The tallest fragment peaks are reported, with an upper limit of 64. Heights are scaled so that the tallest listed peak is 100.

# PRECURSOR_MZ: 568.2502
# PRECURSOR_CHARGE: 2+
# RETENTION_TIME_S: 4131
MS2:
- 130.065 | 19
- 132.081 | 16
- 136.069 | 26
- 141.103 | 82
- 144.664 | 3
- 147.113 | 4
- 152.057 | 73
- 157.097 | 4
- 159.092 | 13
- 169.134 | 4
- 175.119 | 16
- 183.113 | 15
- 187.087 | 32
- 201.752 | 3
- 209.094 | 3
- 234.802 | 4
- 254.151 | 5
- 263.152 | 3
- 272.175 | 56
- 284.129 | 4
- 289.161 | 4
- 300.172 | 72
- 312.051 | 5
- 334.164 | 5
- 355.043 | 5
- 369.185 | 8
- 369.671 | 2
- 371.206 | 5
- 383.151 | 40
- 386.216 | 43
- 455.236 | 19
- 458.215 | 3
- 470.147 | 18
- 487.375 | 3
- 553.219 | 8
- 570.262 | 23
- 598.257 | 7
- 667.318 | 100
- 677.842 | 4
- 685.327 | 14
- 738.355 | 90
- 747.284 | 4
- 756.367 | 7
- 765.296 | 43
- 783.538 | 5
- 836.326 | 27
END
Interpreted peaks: 159.092 (imm W); 175.119 (y1); 272.175 (a2); 289.161 (y2); 300.172 (b2); 334.164 (y6-H3PO4²⁺); 369.185 (y3-NH3); 371.206 (b3); 383.151 (y6²⁺); 386.216 (y3); 455.236 (y4-H3PO4); 553.219 (y4); 570.262 (y5-H3PO4); 667.318 (y6-H3PO4); 738.355 (y7-H3PO4); 747.284 (y6-H2O); 765.296 (y6); 836.326 (y7)
Rank 1: LWAPDS(ph)PNR
Estimated confidence: confident, 99%
Lower-ranked matches: none
Modifications: phosphorylation on S6 | Monoisotopic mass: 1134.4859 Da | Explained intensity: 61% | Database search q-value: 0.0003 | Organism: Homo sapiens

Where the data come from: organism=Homo sapiens. Sample details: strain: Nalm-6; material: leukaemia cells isolated from co-culture; health: acute lymphoblastic leukaemia; medium: RPMI 1640 with 10% FBS; extract: phosphopeptides (TiO2 enrichment). Peptides were produced with trypsin as the protease. These spectra were measured on Q Exactive.